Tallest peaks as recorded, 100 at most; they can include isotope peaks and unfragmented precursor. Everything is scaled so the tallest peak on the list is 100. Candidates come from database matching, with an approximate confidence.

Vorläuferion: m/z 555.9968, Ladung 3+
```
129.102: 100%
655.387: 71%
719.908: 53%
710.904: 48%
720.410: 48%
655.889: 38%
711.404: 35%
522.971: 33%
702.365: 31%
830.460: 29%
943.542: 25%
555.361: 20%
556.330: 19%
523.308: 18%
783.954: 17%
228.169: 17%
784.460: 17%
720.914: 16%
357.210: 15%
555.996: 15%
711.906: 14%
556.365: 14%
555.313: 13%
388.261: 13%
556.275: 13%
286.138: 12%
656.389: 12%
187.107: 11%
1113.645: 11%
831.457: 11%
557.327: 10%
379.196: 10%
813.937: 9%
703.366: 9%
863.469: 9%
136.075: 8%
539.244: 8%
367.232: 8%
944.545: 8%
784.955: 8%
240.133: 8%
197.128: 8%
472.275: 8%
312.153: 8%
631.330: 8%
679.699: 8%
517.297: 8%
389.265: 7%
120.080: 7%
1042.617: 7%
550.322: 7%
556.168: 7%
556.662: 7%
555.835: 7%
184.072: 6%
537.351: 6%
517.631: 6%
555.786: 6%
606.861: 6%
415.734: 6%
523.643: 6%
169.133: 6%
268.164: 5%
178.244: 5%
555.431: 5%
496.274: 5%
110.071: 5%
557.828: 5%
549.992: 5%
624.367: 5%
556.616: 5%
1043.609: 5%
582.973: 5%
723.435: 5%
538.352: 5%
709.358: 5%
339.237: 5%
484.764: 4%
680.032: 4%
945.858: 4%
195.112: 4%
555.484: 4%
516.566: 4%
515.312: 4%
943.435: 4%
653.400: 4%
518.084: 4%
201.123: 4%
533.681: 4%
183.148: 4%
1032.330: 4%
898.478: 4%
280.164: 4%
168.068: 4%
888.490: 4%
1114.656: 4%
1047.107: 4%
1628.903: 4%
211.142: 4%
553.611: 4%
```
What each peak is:
| m/z | ion |
|---|---|
| 631.330 | y5 |
| 702.365 | y6 +A |
| 830.460 | y7 +K |
| 415.734 | y7++ |
| 943.542 | y8 +L |
| 472.275 | y8++ |
| 1042.617 | y9 +V |
| 1113.645 | y10 +A |
| 606.861 | y11++ +V |
| 655.387 | y12++ +P |
| 719.908 | y13++ +E |
| 783.954 | y14++ +K |
| 522.971 | y14+++ |
| 228.169 | b2 +VK |
| 357.210 | b3 +E |
| 624.367 | b6 +PVA |
| 723.435 | b7 +V |
| 653.400 | b12++ |
| 710.904 | y13-H2O++ |
| 211.142 | b2-NH3 |
| 268.164 | b5-H2O++ |
| 549.992 | precursor-H2O+++ |
| 550.322 | precursor-NH3+++ |
| 555.996 | precursor+++ |
| 169.133 | internal PV-CO |
| 197.128 | internal PV |
| 367.232 | internal PVAV |
| 523.308 | y14+++ M+1 |
| 523.643 | y14+++ M+2 |
| 556.330 | precursor+++ M+1 |
| 556.662 | precursor+++ M+2 |
| 655.889 | y12++ M+1 |
| 656.389 | y12++ M+2 |
| 703.366 | y6 M+1 |
| 711.404 | y13-H2O++ M+1 |
| 711.906 | y13-H2O++ M+2 |
| 720.410 | y13++ M+1 |
| 720.914 | y13++ M+2 |
| 784.460 | y14++ M+1 |
| 784.955 | y14++ M+2 |
| 831.457 | y7 M+1 |
| 944.545 | y8 M+1 |
| 1043.609 | y9 M+1 |
| 1114.656 | y10 M+1 |
Putative IDs:
* VKEPVAVLKANRVWG - 0.99
Modified residues: none
Precursor mass error: -2.4 ppm
Bonds covered: 11 of 14
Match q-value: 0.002
Protein's organism: Homo sapiens
Stretches of unproven order: N11-R12, V13-G15

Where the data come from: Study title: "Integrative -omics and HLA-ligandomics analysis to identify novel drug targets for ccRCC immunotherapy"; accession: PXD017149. Sample from Homo sapiens. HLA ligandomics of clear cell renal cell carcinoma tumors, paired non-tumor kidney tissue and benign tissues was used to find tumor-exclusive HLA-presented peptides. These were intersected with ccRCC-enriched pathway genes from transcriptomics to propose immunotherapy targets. The sample: material: tumor tissue; clinical group: clear cell renal cell carcinoma; extract: HLA class II peptides (Tü39 and L243 immunoprecipitation). There was no protease digestion in this experiment. Spectra were acquired by HCD fragmentation; the instrument was LTQ Orbitrap.